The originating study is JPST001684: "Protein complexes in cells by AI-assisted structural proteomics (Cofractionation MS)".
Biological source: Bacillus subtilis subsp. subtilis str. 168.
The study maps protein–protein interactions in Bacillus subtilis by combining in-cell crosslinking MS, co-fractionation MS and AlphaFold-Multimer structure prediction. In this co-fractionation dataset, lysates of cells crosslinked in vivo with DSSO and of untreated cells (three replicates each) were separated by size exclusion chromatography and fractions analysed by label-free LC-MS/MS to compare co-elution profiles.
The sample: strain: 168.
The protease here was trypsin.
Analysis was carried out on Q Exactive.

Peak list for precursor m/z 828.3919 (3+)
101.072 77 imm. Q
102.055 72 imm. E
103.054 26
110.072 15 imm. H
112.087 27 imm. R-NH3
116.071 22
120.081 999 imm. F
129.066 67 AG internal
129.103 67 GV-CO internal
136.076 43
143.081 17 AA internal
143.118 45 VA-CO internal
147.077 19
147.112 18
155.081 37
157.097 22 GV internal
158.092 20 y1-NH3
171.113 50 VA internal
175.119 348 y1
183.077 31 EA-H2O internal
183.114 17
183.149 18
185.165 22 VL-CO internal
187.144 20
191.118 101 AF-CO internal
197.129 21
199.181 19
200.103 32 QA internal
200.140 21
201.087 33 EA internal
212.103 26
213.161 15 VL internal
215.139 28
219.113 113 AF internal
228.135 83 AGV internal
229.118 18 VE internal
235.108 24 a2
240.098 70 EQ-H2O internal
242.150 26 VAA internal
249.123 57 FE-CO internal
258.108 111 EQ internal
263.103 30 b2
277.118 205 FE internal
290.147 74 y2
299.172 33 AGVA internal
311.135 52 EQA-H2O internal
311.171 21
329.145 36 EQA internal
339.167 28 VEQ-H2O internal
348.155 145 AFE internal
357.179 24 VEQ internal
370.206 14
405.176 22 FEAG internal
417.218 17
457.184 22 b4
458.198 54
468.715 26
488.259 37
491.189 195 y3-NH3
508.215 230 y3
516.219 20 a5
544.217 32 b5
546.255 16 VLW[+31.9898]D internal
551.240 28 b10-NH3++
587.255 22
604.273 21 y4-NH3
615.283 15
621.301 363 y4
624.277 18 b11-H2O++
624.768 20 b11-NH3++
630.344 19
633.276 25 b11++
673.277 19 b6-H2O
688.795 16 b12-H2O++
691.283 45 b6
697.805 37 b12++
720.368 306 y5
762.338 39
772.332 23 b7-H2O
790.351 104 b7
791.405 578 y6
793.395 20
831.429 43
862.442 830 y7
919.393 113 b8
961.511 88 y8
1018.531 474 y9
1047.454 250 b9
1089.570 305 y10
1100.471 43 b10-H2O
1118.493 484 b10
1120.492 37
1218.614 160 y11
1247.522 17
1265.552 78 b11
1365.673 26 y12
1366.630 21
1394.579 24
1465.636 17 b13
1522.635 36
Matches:
- FDGHSFVEQAFEAGVAAVLW[+31.9898]DR: 90%
Modified residues: dioxidation on W20
Formula: C113H159N29O35
Cleavages seen: 19 of 21
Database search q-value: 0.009
Protein match: UDP-N-acetylmuramoyl-tripeptide--D-alanyl-D-alanine ligase (murF, P96613)
Residues: 51-72
Observed mass: 2482.154 Da
Order not shown by the fragments: F1-D2, G3-H4